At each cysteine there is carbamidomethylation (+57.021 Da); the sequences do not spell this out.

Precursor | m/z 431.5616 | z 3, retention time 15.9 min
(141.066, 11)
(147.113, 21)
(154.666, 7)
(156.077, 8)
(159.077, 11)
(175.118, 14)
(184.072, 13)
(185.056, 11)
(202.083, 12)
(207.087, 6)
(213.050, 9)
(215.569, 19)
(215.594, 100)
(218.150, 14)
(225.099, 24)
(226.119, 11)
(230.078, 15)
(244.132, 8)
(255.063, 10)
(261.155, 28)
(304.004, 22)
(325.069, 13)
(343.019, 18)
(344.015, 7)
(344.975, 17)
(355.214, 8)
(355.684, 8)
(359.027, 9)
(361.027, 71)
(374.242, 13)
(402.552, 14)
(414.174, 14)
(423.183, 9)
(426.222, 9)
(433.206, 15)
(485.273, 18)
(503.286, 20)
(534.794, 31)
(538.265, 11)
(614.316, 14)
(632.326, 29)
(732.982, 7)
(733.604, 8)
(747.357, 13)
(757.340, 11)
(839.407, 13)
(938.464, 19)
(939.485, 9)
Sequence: SHIRTDEVHAK
Estimated confidence: 99%
Other possibilities: nothing close
Modified residues: none
Formula: C54H89N19O18
Calculated mass: 1291.6633 Da
Explained intensity: 21%
Backbone bonds with an ion: 7 of 10
Protein match: ATP-dependent RNA helicase DDX1 (DDX1, Q0IIK5)
Location: 462-472
Measured neutral mass: 1291.663 Da
Marked peaks: 147.113: y1; 207.087: b2-H2O; 218.150: y2; 225.099: b2; 355.214: y3; 355.684: b6++; 402.552: y10+++; 534.794: y9++; 538.265: b9++; 839.407: b7; 938.464: b8
Probable co-eluting peptide: NDEELNK, charge 2, m/z 431.20; its peaks: 230.078: b2; 261.155: y2; 374.242: y3; 503.286: y4; 632.326: y5; 747.357: y6

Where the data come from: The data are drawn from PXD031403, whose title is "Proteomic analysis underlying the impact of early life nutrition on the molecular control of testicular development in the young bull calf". The material is from Bos taurus. Sample details: material: testes parenchyma. Proteins were subjected to digestion with trypsin. MS instrument: Q Exactive | fragmentation: HCD.